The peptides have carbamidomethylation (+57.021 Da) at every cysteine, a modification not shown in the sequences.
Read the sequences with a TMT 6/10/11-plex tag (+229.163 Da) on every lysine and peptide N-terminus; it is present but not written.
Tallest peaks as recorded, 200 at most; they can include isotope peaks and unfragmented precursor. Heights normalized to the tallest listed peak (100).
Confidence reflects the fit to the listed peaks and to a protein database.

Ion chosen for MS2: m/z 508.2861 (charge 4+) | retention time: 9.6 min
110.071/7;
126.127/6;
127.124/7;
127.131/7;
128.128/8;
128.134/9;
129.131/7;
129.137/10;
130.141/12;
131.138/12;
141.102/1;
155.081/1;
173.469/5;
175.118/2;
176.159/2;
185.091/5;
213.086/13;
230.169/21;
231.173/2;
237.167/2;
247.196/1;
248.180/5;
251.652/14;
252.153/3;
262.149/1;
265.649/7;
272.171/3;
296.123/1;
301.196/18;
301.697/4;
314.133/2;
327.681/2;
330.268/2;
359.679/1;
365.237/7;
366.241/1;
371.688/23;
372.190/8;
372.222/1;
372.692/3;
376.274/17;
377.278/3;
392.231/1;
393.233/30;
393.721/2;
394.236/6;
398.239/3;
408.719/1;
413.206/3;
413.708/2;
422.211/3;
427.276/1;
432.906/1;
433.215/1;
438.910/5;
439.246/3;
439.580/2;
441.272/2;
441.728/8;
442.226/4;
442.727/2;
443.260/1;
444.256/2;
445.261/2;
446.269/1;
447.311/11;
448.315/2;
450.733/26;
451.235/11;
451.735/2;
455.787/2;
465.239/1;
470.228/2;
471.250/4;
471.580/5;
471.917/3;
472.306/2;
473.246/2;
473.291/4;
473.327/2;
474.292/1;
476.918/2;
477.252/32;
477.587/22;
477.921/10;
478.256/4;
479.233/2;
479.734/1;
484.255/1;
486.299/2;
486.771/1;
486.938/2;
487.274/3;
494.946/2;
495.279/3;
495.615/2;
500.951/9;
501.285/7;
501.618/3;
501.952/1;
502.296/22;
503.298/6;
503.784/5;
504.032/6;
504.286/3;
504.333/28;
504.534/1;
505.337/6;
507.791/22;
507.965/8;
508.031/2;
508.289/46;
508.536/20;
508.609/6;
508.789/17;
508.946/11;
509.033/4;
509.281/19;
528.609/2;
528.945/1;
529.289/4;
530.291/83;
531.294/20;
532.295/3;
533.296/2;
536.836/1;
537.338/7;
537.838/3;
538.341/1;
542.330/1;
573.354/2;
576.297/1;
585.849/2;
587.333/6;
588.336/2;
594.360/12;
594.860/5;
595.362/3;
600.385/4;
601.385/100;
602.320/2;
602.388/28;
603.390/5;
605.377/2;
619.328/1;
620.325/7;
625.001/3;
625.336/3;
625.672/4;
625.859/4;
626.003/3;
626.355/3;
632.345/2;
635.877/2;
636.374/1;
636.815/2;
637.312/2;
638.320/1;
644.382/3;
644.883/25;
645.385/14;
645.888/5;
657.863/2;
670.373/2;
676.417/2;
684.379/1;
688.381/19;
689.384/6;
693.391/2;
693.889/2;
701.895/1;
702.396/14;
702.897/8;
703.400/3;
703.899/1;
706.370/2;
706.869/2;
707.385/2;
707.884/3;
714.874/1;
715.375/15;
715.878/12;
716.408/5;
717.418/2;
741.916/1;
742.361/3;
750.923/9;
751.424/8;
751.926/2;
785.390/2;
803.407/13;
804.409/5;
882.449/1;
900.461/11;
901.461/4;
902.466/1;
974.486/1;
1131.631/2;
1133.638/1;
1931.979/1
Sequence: YHPDTNKDPGAK [99%]
Mods: only the fixed ones
From protein: DnaJ homolog 1, mitochondrial (CTHT_0030270, G0S3Q7)
Location: 67-78
Taxon: Chaetomium thermophilum
What each peak is: y4 = 601.39; b2 = 530.29; precursor^4+ = 508.29; b8^3+ = 477.25; b1 = 393.23; y4 M+1 = 602.39; y3 = 504.33; y8^2+ = 644.88; b4^2+ = 371.69; b8^3+ M+1 = 477.59; a2 = 502.30; whole tag = 230.17; b2 M+1 = 531.29; precursor^4+ M+1 = 508.54; internal DTNK = 688.38; y4^2+ = 301.20; y1 = 376.27; precursor^4+ M+2 = 508.79; b8^2+ = 715.38; y8^2+ M+1 = 645.39; y9^2+ = 702.40; internal PD = 213.09; b8^2+ M+1 = 715.88; tag reporter = 130.14; tag reporter = 131.14; y7^2+ = 594.36; internal PDTNKD = 900.46; y2 = 447.31; tag reporter = 129.14; b8^3+ M+2 = 477.92; y10^3+ = 500.95; y10^2+ = 750.92; tag reporter = 128.13; y9^2+ M+1 = 702.90; tag reporter = 128.13; b4^2+ M+1 = 372.19; y10^2+ M+1 = 751.42; tag reporter = 127.13; y10^3+ M+1 = 501.29; tag reporter = 129.13; imm. H = 110.07; a1 = 365.24; b2^2+ = 265.65; y6^2+ = 537.34; tag reporter = 127.12; tag reporter = 126.13; y3 M+1 = 505.34; internal NKD = 587.33; b1 M+1 = 394.24; internal DTNK M+1 = 689.38; a2 M+1 = 503.30; precursor-NH3^4+ = 504.03; y5 = 716.41; y7^2+ M+1 = 594.86; y4 M+2 = 603.39; precursor-H2O^4+ = 503.78; b7^3+ = 438.91; y8^2+ M+2 = 645.89; internal PD-CO = 185.09; internal PDTNKD M+1 = 901.46; internal KD = 473.29; y4^2+ M+1 = 301.70; b8^3+ M+3 = 478.26; b2 M+2 = 532.30; y10^3+ M+2 = 501.62; y9^2+ M+2 = 703.40; b7^3+ M+1 = 439.25; y6^2+ M+1 = 537.84; b5^2+ = 422.21; b5-H2O^2+ = 413.21; precursor-NH3^4+ M+1 = 504.29; b4^2+ M+2 = 372.69; y1 M+1 = 377.28; y7^2+ M+2 = 595.36; y2 M+1 = 448.32; internal PDT = 314.13; y5 M+1 = 717.42; y10^2+ M+2 = 751.93; internal TNK = 573.35; y8-H2O^2+ = 635.88; b10^3+ = 528.61; internal NKD M+1 = 588.34; b7^3+ M+2 = 439.58; b6^2+ = 479.23; y9-NH3^2+ = 693.89; whole tag M+1 = 231.17; b8-H2O^2+ = 706.37; b7^2+ = 657.86; y9-H2O^2+ = 693.39; b8-H2O^2+ M+1 = 706.87; y7-NH3^2+ = 585.85; b6-H2O^2+ = 470.23; b2 M+3 = 533.30; internal NK = 472.31; b5-H2O^2+ M+1 = 413.71; internal PDT-H2O = 296.12; y8-H2O^2+ M+1 = 636.37; y9^2+ M+3 = 703.90; precursor-NH3^4+ M+2 = 504.53; internal PG = 155.08; a1 M+1 = 366.24; internal PDTNKD M+2 = 902.47; y10-H2O^2+ = 741.92; internal KD M+1 = 474.29; b10^3+ M+1 = 528.95; y10^3+ M+3 = 501.95; b6^2+ M+1 = 479.73; y6^2+ M+2 = 538.34

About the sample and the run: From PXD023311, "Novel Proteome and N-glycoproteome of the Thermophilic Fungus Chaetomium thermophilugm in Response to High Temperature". The sample comes from Thermochaetoides thermophila. Mycelium ground in liquid nitrogen, phenol extraction, trypsin digestion, TMT-10plex labelling, high-pH reversed-phase fractionation; HILIC glycopeptide enrichment with PNGase F deglycosylation; nanoLC-MS/MS data-dependent acquisition on Orbitrap. Conditions of this sample: strain: CGMCC 3.17990; material: mycelium; medium: CCM medium; time: 3 days growth; temperature: 30, 50 and 55 °C mixed in one TMT set; fraction: 1. The peptides result from digestion with trypsin. These are HCD spectra acquired on Q Exactive Plus.